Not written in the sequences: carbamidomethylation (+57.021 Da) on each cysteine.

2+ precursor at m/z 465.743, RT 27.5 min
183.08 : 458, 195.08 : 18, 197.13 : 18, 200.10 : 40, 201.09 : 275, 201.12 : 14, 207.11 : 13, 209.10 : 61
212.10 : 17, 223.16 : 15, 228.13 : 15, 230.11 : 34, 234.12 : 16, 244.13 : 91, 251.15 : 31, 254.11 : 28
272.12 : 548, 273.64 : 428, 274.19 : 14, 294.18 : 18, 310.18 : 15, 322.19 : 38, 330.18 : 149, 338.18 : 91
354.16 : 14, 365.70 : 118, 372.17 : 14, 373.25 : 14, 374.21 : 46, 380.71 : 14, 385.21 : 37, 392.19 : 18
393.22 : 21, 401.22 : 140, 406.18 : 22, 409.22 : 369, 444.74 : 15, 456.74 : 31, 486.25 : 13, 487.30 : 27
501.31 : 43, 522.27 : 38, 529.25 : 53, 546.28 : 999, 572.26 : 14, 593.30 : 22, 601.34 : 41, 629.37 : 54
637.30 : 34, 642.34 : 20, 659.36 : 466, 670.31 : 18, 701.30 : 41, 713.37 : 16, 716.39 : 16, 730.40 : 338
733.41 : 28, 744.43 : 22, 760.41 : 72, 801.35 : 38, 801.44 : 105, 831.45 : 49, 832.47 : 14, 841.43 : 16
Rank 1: (+42.01)-SAAIHAYR - 0.99
Formula: C41H63N13O12; Monoisotopic mass: 929.4719 Da; Matched intensity: 85%; Order not shown by the fragments: Y7-R8
Fragment assignments: 183.08 [b2-H2O], 201.09 [b2], 209.10 [internal HA], 223.16 [internal IH-CO], 244.13 [a3], 251.15 [internal IH], 254.11 [b3-H2O], 272.12 [b3], 273.64 [y4++], 322.19 [internal AIH], 330.18 [y5++], 338.18 [y2], 365.70 [y6++], 372.17 [internal HAY], 385.21 [b4], 392.19 [y3-NH3], 393.22 [internal AAIH], 401.22 [y7++], 409.22 [y3], 456.74 [p-H2O++], 522.27 [b5], 529.25 [y4-NH3], 546.28 [y4], 593.30 [b6], 642.34 [y5-NH3], 659.36 [y5], 713.37 [y6-NH3], 730.40 [y6], 801.44 [y7]

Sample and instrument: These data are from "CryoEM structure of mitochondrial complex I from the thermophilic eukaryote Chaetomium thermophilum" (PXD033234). Derived from Thermochaetoides thermophila. Experimental condition: material: purified mitochondrial complex I. Proteins were subjected to digestion with trypsin. MS/MS on Orbitrap Fusion Lumos, fragmentation by HCD.